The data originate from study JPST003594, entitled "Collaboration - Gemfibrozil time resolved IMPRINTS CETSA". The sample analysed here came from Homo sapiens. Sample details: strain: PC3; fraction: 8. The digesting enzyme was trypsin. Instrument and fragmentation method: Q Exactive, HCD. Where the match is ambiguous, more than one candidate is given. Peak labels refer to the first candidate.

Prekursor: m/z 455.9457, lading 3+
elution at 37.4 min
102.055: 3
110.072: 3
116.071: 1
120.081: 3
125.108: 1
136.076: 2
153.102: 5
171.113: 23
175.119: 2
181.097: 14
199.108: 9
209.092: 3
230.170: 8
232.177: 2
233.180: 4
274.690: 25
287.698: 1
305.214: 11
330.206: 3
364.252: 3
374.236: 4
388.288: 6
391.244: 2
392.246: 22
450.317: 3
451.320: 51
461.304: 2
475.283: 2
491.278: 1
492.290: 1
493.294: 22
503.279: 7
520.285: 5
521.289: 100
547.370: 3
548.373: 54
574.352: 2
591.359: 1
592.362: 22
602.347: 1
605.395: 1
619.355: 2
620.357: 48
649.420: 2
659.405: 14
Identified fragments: 451.320 y1; 548.373 y2; 274.690 y2++; 649.420 y3; 392.246 b1; 521.289 b2; 620.357 b3; 503.279 b2-H2O; 602.347 b3-H2O; 364.252 a1; 493.294 a2; 592.362 a3; 171.113 int. PT-CO; 181.097 int. PT-H2O; 199.108 int. PT; 102.055 immonium E; 305.214 tag ion
Best match: (+304.21)-SEVPTPK(+304.21) (0.99)
Modifications: a TMTpro tag on the N-terminus and a TMTpro tag on K7; Monoisotopic mass: 1364.8161 Da; Precursor error: -0.6 ppm; Matched intensity: 83%; Bond coverage: 6 of 6; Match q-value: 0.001; Taxon: Homo sapiens; Observed mass: 1364.815 Da; Termini: one end was not made by the enzyme